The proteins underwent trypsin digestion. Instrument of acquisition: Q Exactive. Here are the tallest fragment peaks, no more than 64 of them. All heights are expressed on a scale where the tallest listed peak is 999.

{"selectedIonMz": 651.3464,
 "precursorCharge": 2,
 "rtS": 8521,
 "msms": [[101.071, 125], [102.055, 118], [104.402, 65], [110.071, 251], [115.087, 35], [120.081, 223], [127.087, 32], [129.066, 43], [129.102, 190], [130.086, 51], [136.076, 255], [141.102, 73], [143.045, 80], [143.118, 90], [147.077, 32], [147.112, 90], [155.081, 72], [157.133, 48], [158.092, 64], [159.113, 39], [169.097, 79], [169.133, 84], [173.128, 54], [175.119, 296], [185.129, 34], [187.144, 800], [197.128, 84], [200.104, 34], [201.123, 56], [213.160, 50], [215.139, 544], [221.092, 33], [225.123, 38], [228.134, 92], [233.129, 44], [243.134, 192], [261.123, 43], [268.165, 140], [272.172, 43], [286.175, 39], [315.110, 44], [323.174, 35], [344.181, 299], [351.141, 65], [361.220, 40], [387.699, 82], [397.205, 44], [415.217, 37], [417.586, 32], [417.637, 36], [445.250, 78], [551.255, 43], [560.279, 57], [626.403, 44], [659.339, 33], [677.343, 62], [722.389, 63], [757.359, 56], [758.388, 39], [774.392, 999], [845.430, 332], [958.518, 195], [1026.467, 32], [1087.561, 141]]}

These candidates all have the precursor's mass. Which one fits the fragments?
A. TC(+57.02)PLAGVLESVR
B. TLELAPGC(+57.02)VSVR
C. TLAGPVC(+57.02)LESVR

B; TLELAPGC(+57.02)VSVR. Match counts for b and y ions: 2 for A, 10 for B and 5 for C.

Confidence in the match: 0.99
Explained peaks: 175.119 [y1+ +R], 361.220 [y3+ +SV], 677.343 [y6+ +GC(+57.02)V], 774.392 [y7+ +P], 387.699 [y7++], 845.430 [y8+ +A], 958.518 [y9+ +L], 1087.561 [y10+ +E], 215.139 [b2+ +TL], 344.181 [b3+ +E], 158.092 [y1-NH3+], 757.359 [y7-NH3+], 197.128 [b2-H2O+], 187.144 [a2+], 127.087 [PG-CO internal], 141.102 [AP-CO internal], 155.081 [PG internal], 157.133 [LA-CO internal], 169.097 [AP internal], 185.129 [LA internal], 225.123 [LE-H2O internal], 243.134 [LE internal], 268.165 [VSV-H2O internal], 286.175 [VSV internal], 315.110 [PGC(+57.02) internal], 102.055 [immonium E]